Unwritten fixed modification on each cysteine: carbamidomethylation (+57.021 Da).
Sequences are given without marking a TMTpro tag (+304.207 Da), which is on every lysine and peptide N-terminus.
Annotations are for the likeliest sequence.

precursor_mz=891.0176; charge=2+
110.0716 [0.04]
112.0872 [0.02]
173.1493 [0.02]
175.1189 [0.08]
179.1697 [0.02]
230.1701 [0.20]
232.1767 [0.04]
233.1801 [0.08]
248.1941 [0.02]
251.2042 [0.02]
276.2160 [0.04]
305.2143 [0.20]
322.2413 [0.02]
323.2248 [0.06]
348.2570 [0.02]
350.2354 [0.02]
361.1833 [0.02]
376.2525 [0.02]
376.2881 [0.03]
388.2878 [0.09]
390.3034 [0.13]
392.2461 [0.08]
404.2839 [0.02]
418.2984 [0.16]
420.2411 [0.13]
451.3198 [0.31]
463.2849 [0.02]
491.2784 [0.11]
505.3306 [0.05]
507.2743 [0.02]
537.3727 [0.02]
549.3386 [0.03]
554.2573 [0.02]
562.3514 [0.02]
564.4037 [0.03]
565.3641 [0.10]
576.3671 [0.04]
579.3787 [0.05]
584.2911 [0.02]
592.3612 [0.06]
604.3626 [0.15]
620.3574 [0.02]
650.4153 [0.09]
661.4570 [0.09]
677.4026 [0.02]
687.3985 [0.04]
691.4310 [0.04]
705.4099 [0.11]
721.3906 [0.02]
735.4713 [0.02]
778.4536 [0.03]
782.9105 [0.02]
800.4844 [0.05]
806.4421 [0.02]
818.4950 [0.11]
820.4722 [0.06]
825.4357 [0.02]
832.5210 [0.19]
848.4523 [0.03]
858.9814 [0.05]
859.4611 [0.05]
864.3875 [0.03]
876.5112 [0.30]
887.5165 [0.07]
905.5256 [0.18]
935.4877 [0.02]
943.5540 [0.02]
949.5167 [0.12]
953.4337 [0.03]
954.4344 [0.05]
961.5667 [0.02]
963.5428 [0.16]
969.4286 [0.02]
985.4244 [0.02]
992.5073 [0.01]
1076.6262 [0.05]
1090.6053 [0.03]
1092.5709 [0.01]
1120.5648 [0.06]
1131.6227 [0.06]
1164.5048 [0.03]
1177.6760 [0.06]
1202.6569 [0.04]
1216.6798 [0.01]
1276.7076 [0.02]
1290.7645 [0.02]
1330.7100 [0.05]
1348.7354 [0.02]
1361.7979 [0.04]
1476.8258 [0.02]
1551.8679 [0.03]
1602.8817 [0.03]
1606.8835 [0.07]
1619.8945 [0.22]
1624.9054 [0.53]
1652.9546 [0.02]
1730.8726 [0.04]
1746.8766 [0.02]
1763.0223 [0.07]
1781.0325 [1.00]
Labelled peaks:
305.2143	tag ion
392.2461	a1
420.2411	b1
451.3198	y1
463.2849	a2
491.2784	b2
562.3514	y2-NH3
576.3671	a3
579.3787	y2
604.3626	b3
650.4153	y3
687.3985	b4-H2O
705.4099	b4
800.4844	b5-H2O
818.4950	b5
876.5112	y5
887.5165	b6-H2O
905.5256	b6
963.5428	y6
1076.6262	y7
1131.6227	b8
1177.6760	y8
1202.6569	b9
1290.7645	y9
1330.7100	b10
1361.7979	y10
1781.0325	p
Potential peptides: {"DALTLSPEAQK": "very high"}
PTMs: only the fixed ones; Molecular formula: C66[13C]14H135N15[15N]4O25; Mass error: -1.2 ppm; Intensity explained: 49%; From protein: Transmembrane protein 177 (TMEM177, A0A9F2WGE3); Protein positions: 145-155; Precursor neutral mass: 1780.021 Da

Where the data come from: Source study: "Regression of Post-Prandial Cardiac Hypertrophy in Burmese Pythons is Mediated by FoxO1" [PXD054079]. The sample was sourced from Python bivittatus. Conditions of this sample: material: heart ventricle tissue; mixed: pooled feeding timepoints (TMT multiplex). Peptides were generated by digestion with trypsin. Recorded on Q Exactive HF-X. The software merged each recognised isotope cluster into one peak at charge 1.